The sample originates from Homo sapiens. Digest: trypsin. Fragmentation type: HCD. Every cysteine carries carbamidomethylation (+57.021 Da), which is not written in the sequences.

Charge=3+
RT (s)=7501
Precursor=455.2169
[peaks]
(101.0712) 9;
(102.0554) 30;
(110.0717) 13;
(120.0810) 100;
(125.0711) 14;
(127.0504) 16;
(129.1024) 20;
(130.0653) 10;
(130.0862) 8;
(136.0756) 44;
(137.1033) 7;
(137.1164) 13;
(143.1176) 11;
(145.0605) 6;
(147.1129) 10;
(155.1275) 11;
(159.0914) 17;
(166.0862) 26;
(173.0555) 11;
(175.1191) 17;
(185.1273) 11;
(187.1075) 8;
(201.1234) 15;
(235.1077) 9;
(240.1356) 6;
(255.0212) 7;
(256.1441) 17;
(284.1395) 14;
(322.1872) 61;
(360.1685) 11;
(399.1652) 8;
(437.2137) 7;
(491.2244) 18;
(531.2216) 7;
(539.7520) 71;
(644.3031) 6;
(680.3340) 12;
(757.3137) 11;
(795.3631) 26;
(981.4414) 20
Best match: GDIPWDDKDFR
Estimated probability: 0.99
PTMs: none
Formula: C61H86N16O20
Calculated mass: 1362.6204 Da
Error: +6.2 ppm
Bonds covered: 8 of 10
Protein: Mitochondrial inner membrane m-AAA protease component AFG3L2 (AFG3L2, Q9Y4W6)
Organism: Homo sapiens
Measured neutral mass: 1362.629 Da
Stretches of unproven order: G1-D2, D7-K8
Peak assignments: 120.08 [F immonium]; 145.06 [a2]; 159.09 [W immonium]; 173.06 [b2]; 175.12 [y1]; 256.14 [int PW-28]; 284.14 [int PW]; 322.19 [y2]; 360.17 [y8^3]; 399.17 [int PWD]; 437.21 [y3]; 491.22 [y7^2]; 539.75 [y8^2]; 680.33 [y5]; 757.31 [int PWDDKD]; 795.36 [y6]; 981.44 [y7]